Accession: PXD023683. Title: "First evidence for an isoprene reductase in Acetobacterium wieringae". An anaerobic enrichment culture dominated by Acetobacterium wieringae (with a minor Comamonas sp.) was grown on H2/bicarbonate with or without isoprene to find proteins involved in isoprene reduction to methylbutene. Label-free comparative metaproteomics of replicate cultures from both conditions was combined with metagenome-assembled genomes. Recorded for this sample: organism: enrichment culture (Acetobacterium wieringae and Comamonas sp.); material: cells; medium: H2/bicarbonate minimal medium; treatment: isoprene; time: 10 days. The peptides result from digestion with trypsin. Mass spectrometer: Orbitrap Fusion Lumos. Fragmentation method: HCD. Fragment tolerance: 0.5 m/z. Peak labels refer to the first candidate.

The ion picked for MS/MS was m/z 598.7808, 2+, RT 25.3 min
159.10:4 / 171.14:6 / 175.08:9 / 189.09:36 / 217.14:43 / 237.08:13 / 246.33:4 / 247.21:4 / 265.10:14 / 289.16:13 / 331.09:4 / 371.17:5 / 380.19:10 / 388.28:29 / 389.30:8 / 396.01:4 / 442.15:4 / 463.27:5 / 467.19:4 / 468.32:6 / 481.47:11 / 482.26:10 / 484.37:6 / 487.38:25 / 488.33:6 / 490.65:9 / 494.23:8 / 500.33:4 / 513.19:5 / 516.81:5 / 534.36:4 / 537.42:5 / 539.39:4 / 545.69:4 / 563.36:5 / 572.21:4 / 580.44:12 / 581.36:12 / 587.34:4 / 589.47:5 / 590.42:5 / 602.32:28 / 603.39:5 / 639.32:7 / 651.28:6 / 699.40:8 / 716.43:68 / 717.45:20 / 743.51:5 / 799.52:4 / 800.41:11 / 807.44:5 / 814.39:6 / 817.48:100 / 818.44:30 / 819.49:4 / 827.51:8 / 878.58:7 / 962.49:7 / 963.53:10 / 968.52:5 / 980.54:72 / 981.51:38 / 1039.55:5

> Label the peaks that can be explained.
175.08 -> y1 +R, 289.16 -> y2 +N, 388.28 -> y3 +V, 487.38 -> y4 +V, 602.32 -> y5 +D, 716.43 -> y6 +N, 817.48 -> y7 +T, 980.54 -> y8 +Y, 490.65 -> y8^2, 217.14 -> b2 +SE, 380.19 -> b3 +Y, 371.17 -> y3-NH3, 699.40 -> y6-NH3, 799.52 -> y7-H2O, 800.41 -> y7-NH3, 962.49 -> y8-H2O, 963.53 -> y8-NH3, 463.27 -> b4-H2O, 189.09 -> a2, 389.30 -> y3 M+1, 488.33 -> y4 M+1, 603.39 -> y5 M+1, 717.45 -> y6 M+1, 818.44 -> y7 M+1, 981.51 -> y8 M+1

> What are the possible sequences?
* SEYTNDVVNR, secure

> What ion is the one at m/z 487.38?
That peak, m/z 487.38, is y4: the last 4 residues (VVNR), charge 1+.

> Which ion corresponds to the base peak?
That peak, m/z 817.48, is y7: the last 7 residues (TNDVVNR), charge 1+.

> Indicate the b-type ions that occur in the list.
b2 and b3.

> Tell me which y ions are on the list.
y1, y2, y3, y4, y5, y6, y7 and y8.